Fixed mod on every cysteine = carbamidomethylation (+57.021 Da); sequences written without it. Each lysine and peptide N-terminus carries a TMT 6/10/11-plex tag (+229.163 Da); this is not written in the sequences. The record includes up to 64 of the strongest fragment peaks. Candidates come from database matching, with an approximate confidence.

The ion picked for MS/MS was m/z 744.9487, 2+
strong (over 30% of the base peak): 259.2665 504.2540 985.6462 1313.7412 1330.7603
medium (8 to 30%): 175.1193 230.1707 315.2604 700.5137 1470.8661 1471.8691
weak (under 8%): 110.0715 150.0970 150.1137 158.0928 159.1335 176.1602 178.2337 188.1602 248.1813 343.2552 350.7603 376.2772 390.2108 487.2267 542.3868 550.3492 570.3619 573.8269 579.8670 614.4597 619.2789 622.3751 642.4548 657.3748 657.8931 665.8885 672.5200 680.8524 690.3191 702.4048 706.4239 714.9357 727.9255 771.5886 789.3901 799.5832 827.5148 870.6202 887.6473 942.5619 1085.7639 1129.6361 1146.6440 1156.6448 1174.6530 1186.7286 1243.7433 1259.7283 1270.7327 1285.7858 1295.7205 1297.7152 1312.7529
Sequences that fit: {"LKVADNSGAR": 0.99}
PTMs: only the fixed ones; Formula: C58[13C]8H115N17[15N]2O19; Mass error: +0.2 ppm; Explained intensity: 34%; Bond coverage: 9 of 9; Protein match: Large ribosomal subunit protein uL14 (rplN, P12875); Residues the ladder does not order: none
Fragment annotation: {"y1": 175.1193, "y4": 390.2108, "y5": 504.2540, "y6": 619.2789, "y7": 690.3191, "y8": 789.3901, "y9": 1146.6440, "y9 2+": 573.8269, "b1": 343.2552, "b2": 700.5137, "b3": 799.5832, "b4": 870.6202, "b5": 985.6462, "b6 2+": 550.3492, "b7": 1186.7286, "b8": 1243.7433, "b8 2+": 622.3751, "b9 2+": 657.8931, "y1-NH3": 158.0928, "y5-NH3": 487.2267, "a1": 315.2604, "a2": 672.5200, "a3": 771.5886, "intact tag": 230.1707}

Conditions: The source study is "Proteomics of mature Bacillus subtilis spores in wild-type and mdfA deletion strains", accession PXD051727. The sample was sourced from Bacillus subtilis PY79. The sample: strain: PY79; material: mature spores; extract: high pH reversed-phase peptide fraction; fraction: 6. Digested with trypsin. The mass spectrometer was Orbitrap Fusion.